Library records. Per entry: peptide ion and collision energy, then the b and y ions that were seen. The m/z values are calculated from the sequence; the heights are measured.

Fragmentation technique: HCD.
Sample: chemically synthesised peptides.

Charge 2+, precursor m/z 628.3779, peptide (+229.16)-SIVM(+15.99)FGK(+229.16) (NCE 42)
<pre>
(317.202 100.0%) = b_1
(376.276 21.0%) = y_1
(430.286 85.0%) = b_2
(433.297 41.0%) = y_2
(529.355 54.0%) = b_3
(580.366 36.0%) = y_3
(676.390 3.0%) = b_4
(727.401 2.0%) = y_4
</pre>

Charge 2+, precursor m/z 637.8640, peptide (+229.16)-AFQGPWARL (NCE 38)
<pre>
(132.102 5.0%) = y_1
(288.203 8.0%) = y_2
(301.207 59.0%) = b_1
(359.240 7.0%) = y_3
(448.276 35.0%) = b_2
(545.319 2.0%) = y_4
(572.317 23.0%) = b_8++
(576.334 40.0%) = b_3
(633.356 100.0%) = b_4
(642.372 10.0%) = y_5
(699.394 24.0%) = y_6
(730.409 4.0%) = b_5
(827.452 13.0%) = y_7
(916.488 17.0%) = b_6
(974.521 24.0%) = y_8
(987.525 12.0%) = b_7
</pre>

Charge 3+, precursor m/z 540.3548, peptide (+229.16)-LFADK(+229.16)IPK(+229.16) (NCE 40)
<pre>
(343.254 30.0%) = b_1
(376.276 17.0%) = y_1
(472.339 46.0%) = y_4++
(473.328 100.0%) = y_2
(490.323 13.0%) = b_2
(517.326 21.0%) = b_5++
(529.852 6.0%) = y_5++
(561.360 8.0%) = b_3
(565.371 14.0%) = y_6++
(573.868 13.0%) = b_6++
(586.413 10.0%) = y_3
(622.394 1.0%) = b_7++
(638.905 20.0%) = y_7++
(676.387 38.0%) = b_4
(943.670 1.0%) = y_4
(1033.645 4.0%) = b_5
(1058.697 1.0%) = y_5
(1129.734 1.0%) = y_6
(1146.729 3.0%) = b_6
</pre>

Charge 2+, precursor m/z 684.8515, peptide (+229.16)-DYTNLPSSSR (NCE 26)
<pre>
(175.119 29.0%) = y_1
(262.151 4.0%) = y_2
(345.197 60.0%) = b_1
(508.260 16.0%) = b_2
(533.268 36.0%) = y_5
(609.308 13.0%) = b_3
(646.352 17.0%) = y_6
(723.351 38.0%) = b_4
(760.395 13.0%) = y_7
(836.435 100.0%) = b_5
(861.442 22.0%) = y_8
(1020.520 9.0%) = b_7
(1024.506 62.0%) = y_9
(1107.552 10.0%) = b_8
(1194.584 18.0%) = b_9
</pre>

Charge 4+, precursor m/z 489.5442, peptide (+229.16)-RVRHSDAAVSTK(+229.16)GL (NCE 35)
<pre>
(132.102 13.0%) = y_1
(189.123 16.0%) = y_2
(327.524 23.0%) = b_6+++
(351.203 13.0%) = b_7+++
(374.883 32.0%) = b_8+++
(407.905 7.0%) = b_9+++
(436.916 7.0%) = b_10+++
(490.783 35.0%) = b_6++
(526.302 24.0%) = b_7++
(546.381 27.0%) = y_3
(561.820 100.0%) = b_8++
(589.685 41.0%) = b_12+++
(608.692 20.0%) = b_13+++
(611.354 19.0%) = b_9++
(647.429 17.0%) = y_4
(654.870 5.0%) = b_10++
(734.461 22.0%) = y_5
</pre>

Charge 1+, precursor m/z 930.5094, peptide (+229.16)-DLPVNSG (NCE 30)
<pre>
(277.114 4.0%) = y_3
(345.197 30.0%) = b_1
(458.281 100.0%) = b_2
(473.235 23.0%) = y_5
(555.334 10.0%) = b_3
(586.320 10.0%) = y_6
(654.402 29.0%) = b_4
(768.445 23.0%) = b_5
(855.477 14.0%) = b_6
</pre>

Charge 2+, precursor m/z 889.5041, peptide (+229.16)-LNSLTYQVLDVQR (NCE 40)
<pre>
(175.119 51.0%) = y_1
(303.178 12.0%) = y_2
(343.254 29.0%) = b_1
(402.246 100.0%) = y_3
(457.297 23.0%) = b_2
(517.273 9.0%) = y_4
(544.329 29.0%) = b_3
(657.413 26.0%) = b_4
(729.425 6.0%) = y_6
(758.461 39.0%) = b_5
(857.484 3.0%) = y_7
(921.524 11.0%) = b_6
(1020.547 5.0%) = y_8
(1049.583 17.0%) = b_7
(1121.595 8.0%) = y_9
(1148.651 7.0%) = b_8
(1234.679 4.0%) = y_10
(1321.711 6.0%) = y_11
(1376.762 4.0%) = b_10
(1435.754 9.0%) = y_12
</pre>

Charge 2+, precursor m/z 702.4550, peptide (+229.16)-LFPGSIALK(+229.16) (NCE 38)
<pre>
(343.254 100.0%) = b_1
(376.276 48.0%) = y_1
(457.797 5.0%) = y_7++
(489.360 23.0%) = y_2
(490.323 75.0%) = b_2
(531.331 5.0%) = y_8++
(560.397 31.0%) = y_3
(587.375 4.0%) = b_3
(644.397 4.0%) = b_4
(673.481 8.0%) = y_4
(731.429 11.0%) = b_5
(760.513 6.0%) = y_5
(817.534 11.0%) = y_6
(844.513 9.0%) = b_6
(914.587 78.0%) = y_7
(1028.634 6.0%) = b_8
(1061.656 22.0%) = y_8
</pre>

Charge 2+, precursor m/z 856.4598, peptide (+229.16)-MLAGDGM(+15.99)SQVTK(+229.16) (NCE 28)
<pre>
(361.211 46.0%) = b_1
(376.276 41.0%) = y_1
(474.295 51.0%) = b_2
(477.323 44.0%) = y_2
(545.332 42.0%) = b_3
(576.392 16.0%) = y_3
(602.353 9.0%) = b_4
(676.358 4.0%) = y_11++
(704.450 11.0%) = y_4
(717.380 100.0%) = b_5
(774.402 10.0%) = b_6
(791.482 18.0%) = y_5
(921.437 6.0%) = b_7
(938.518 2.0%) = y_6
(995.539 34.0%) = y_7
(1110.566 2.0%) = y_8
(1136.528 7.0%) = b_9
(1167.588 10.0%) = y_9
(1235.596 8.0%) = b_10
(1238.625 12.0%) = y_10
(1336.644 4.0%) = b_11
(1351.709 7.0%) = y_11
</pre>